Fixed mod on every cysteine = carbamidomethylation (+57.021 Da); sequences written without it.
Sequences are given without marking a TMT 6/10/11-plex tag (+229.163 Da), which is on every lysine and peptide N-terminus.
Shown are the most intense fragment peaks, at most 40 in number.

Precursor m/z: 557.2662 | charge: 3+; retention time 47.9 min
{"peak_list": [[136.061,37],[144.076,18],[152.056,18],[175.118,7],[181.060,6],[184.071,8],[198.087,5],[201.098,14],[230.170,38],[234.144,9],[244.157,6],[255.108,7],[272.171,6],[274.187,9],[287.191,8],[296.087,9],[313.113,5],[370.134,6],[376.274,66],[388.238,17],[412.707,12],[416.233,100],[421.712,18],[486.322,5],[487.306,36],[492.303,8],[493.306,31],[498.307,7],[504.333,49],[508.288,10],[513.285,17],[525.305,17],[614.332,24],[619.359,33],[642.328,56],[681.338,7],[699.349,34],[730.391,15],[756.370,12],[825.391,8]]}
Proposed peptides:
  GEPEGGS[+79.9663]QDQK (confidence 0.99)
Mods: phosphorylation on S7 | Molecular formula: C60[13C]8H111N16[15N]2O28P | Intensity explained: 66% | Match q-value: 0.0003 | Observed mass: 1668.777 Da | Order not shown by the fragments: S7-Q8
Marked peaks:
b(2): 416.233
y(1): 376.274
b(4): 642.328
y(2): 504.333
cleaved tag: 230.170
y(2)-NH3: 487.306
b(5): 699.349
y(3): 619.359
a(4): 614.332
a(2): 388.238
b(3): 513.285
y(4)-NH3: 730.391
b(6): 756.370
b(1): 287.191
b(7)-H3PO4: 825.391
b(5)-H2O: 681.338
y(2)-NH3²⁺: 244.157
y(2)-H2O: 486.322

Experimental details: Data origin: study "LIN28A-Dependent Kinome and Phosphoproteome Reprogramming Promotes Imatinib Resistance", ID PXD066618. The sample is from Homo sapiens. Enzyme used for proteolysis: trypsin. For these measurements the instrument was Q Exactive Plus and fragmentation was done by HCD.